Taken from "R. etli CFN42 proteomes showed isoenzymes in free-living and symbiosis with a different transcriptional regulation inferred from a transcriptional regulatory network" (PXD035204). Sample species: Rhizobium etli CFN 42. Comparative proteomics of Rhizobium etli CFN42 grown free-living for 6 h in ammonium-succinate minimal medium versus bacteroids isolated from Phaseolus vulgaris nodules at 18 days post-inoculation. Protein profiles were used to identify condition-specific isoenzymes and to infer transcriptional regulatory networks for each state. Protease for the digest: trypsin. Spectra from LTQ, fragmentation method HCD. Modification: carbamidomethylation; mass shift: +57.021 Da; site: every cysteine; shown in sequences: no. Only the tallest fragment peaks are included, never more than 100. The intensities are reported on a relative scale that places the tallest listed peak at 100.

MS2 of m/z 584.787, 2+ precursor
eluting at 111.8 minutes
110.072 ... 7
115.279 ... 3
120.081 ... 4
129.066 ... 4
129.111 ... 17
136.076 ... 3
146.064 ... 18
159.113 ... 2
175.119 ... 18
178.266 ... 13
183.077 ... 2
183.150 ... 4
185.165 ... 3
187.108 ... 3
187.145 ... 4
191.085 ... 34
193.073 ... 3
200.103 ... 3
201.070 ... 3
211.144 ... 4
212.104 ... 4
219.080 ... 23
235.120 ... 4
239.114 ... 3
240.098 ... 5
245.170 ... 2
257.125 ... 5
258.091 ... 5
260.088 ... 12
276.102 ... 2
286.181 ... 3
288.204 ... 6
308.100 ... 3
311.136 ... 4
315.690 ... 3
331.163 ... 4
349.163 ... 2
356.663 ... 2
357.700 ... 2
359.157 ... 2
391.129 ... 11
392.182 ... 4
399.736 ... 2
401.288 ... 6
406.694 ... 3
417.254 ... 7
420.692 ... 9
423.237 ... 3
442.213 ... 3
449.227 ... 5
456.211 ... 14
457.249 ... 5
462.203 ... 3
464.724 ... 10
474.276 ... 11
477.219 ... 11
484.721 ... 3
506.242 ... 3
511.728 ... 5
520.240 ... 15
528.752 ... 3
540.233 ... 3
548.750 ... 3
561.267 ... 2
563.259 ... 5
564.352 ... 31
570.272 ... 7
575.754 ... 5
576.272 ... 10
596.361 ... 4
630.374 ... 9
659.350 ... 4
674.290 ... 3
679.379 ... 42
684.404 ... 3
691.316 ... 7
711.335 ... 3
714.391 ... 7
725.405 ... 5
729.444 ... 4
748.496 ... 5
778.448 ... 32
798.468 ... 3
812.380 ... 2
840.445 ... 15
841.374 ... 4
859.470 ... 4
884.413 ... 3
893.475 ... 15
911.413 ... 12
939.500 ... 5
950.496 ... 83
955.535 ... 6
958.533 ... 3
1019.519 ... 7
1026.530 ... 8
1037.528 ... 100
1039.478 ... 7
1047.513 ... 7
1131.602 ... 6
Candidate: MSGDVDYLLR
Conf.: firm
Elemental formula: C50H81N13O17S | Cleavages seen: 9 of 9 | Observed mass: 1167.559 Da | Residues whose order the peaks leave open: none
Peak identities: 175.119 is y1, 288.204 is y2, 401.288 is y3, 564.352 is y4, 679.379 is y5, 778.448 is y6, 893.475 is y7, 950.496 is y8, 1037.528 is y9, 219.080 is b2, 276.102 is b3, 391.129 is b4, 1019.519 is y9-H2O, 201.070 is b2-H2O, 258.091 is b3-H2O, 191.085 is a2, 576.272 is prec-NH3++, 260.088 is int(SGD), 359.157 is int(SGDV), 392.182 is int(DYL), 136.076 is imm(Y)